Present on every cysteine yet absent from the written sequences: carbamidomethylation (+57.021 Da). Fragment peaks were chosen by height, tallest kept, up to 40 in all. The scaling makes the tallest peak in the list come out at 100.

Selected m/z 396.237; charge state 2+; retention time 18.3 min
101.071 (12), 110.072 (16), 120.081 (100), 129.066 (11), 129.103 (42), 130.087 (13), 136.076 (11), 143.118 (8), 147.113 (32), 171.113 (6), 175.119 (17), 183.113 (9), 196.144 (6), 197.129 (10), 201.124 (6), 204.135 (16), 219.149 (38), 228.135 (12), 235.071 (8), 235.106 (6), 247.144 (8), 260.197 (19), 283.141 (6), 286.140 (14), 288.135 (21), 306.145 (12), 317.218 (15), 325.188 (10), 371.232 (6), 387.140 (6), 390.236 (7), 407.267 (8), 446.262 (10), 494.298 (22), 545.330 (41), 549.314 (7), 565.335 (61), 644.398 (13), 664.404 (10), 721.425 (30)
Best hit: FVVEGLK
Confidence: high
Elemental formula: C38H62N8O10 | Monoisotopic mass: 790.4589 Da | Explained intensity: 51% | Bond coverage: 6 of 6 | Neutral mass: 790.459 Da | Residues whose order the peaks leave open: none
Matched peaks: [(120.081, "imm F"), (129.103, "y1-H2O"), (130.087, "y1-NH3"), (143.118, "internal-GL-CO"), (147.113, "y1"), (171.113, "internal-GL"), (219.149, "a2"), (247.144, "b2"), (260.197, "y2"), (286.140, "internal-VEG"), (317.218, "y3"), (446.262, "y4"), (545.330, "y5"), (644.398, "y6")]
Another precursor seems to contribute: AGVASFIK, 2+, precursor 396.74. Ions: b2 129.066, b3 228.135, y3 407.267, y4 494.298, y5 565.335, y6 664.404, y7 721.425

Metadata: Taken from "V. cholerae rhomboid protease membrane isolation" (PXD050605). Sample source (organism): Vibrio cholerae O1 biovar El Tor str. N16961. Conditions of this sample: strain: N16961; material: membrane fraction; fraction: gel band 10. The protease here was trypsin. Instrument used: Orbitrap Fusion Lumos.